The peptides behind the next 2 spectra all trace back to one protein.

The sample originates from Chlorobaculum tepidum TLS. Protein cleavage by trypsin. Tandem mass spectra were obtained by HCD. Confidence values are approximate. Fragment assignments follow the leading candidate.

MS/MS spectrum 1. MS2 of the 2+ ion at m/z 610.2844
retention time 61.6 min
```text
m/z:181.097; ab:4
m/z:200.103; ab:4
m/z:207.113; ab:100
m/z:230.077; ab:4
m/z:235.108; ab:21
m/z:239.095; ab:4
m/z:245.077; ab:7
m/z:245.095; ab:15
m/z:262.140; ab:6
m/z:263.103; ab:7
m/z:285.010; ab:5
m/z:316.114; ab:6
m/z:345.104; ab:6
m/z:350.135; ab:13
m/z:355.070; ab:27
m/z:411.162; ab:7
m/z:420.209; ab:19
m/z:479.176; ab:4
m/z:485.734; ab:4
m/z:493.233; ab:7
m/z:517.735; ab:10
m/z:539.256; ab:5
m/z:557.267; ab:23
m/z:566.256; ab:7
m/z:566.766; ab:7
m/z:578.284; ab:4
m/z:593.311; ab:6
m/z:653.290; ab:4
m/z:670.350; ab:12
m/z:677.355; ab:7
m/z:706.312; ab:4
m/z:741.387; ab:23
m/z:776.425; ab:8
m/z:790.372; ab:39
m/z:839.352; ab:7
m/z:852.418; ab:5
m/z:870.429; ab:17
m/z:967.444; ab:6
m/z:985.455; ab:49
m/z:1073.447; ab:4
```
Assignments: 262.140 is y2; 420.209 is y4; 557.267 is y5; 670.350 is y6; 741.387 is y7; 870.429 is y8; 985.455 is y9; 493.233 is y9(2+); 566.766 is y10(2+); 235.108 is b2; 350.135 is b3; 479.176 is b4; 1073.447 is b10; 539.256 is y5-H2O; 852.418 is y8-H2O; 967.444 is y9-H2O; 207.113 is a2; 245.077 is internal DE; 263.103 is internal FD; 316.114 is internal DEA; 411.162 is internal HSAD
What it could be:
1) SFDEALHSADK (confident)

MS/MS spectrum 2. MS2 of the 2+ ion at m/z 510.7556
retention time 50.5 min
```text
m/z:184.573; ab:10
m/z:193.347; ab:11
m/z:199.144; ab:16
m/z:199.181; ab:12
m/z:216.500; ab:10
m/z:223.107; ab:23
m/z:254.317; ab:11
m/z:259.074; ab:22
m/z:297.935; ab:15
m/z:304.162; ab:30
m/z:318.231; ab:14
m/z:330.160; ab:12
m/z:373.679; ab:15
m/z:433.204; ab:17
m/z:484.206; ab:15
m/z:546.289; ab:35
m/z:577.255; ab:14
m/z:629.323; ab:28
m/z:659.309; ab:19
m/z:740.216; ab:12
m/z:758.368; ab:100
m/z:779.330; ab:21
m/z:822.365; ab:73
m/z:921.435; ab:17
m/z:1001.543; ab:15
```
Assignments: 304.162 is y2; 433.204 is y3; 546.289 is y4; 822.365 is y6; 921.435 is y7; 199.144 is b2; 629.323 is y5-CH4SO; 758.368 is y6-CH4SO
What it could be:
1) VVEM(ox)IEER (confident)

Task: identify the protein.
DUF3856 domain-containing protein (CT2138, Q8KAL8).

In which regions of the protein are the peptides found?
SFDEALHSADK (71-81), VVEMIEER (127-134).

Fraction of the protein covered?
19 of 174 residues, which is 11%.